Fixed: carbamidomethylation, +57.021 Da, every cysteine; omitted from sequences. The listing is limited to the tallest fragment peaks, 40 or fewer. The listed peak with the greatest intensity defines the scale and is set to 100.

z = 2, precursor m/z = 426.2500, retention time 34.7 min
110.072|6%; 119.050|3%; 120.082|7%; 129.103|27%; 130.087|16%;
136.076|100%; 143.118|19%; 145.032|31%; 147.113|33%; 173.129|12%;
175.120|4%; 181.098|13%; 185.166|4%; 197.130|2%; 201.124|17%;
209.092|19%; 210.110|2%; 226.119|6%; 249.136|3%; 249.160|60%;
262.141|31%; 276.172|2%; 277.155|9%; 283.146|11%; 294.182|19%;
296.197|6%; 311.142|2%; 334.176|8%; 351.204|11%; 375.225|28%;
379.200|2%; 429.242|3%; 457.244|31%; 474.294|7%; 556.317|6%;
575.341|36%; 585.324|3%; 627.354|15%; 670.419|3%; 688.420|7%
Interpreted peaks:
| m/z | ion |
|---|---|
| 147.113 | y1 +K |
| 262.141 | y2 +D |
| 375.225 | y3 +I |
| 474.294 | y4 +V |
| 575.341 | y5 +T |
| 688.420 | y6 +L |
| 277.155 | b2 +YL |
| 129.103 | y1-H2O |
| 130.087 | y1-NH3 |
| 670.419 | y6-H2O |
| 249.160 | a2 |
| 173.129 | int TV-CO |
| 201.124 | int TV |
| 136.076 | Imm-Y |
Possible identities:
1. YLTVIDK: near certain, 99%
Chemical formula: C40H66N8O12 | Mass error: +6.4 ppm | Intensity explained: 62% | Cleavages seen: 6 of 6 | From protein: Thyrotropin receptor (TSHR, P16473) | Organism: Homo sapiens | Observed mass: 850.485 Da | Residues the ladder does not order: none

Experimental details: This one is from Homo sapiens. Digestion protease: trypsin. Spectra were acquired by HCD fragmentation.